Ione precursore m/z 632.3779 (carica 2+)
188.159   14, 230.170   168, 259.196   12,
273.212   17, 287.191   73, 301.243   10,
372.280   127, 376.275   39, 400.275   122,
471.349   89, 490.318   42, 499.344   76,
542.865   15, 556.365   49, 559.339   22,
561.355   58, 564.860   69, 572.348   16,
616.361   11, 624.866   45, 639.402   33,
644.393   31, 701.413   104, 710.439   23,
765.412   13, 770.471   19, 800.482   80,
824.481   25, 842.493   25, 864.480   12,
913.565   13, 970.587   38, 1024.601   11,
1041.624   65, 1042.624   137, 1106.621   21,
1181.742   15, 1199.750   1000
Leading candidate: [+229.1629]-GIVGM[+15.9949]ANK[+229.1629] (prob. 99%)
Modifications: a TMT 6/10/11-plex tag on the N-terminus, oxidation on M5 and a TMT 6/10/11-plex tag on K8 | Calculated monoisotopic mass: 1262.7422 Da | Intensity explained: 43% | Bond coverage: 7 of 7 | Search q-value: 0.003 | Source protein: Cold shock domain-containing protein E1 (Csde1, Q91W50) | Location: 635-642 | Cleavage: one end was not made by the enzyme
Assignments:
y1+	376.275
y2+	490.318
y3+	561.355
y5+	765.412
y6+	864.480
b1+	287.191
b2+	400.275
b3+	499.344
b4+	556.365
y4-CH4SO+	644.393
y5-CH4SO+	701.413
y6-CH4SO+	800.482
y7-CH4SO+	913.565
b5-CH4SO+	639.402
b6-CH4SO+	710.439
b7-CH4SO+	824.481
a1+	259.196
a2+	372.280
a3+	471.349
tag ion	230.170

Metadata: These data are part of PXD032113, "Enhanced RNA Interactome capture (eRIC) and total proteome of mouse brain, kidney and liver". Sample origin: Mus musculus. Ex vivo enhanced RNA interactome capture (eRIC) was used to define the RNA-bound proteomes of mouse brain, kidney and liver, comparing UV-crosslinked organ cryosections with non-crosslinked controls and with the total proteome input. Conditions of this sample: strain: C57BL/6J; genotype: wild type. Cleaved with trypsin. Which instrument? Orbitrap Fusion Lumos.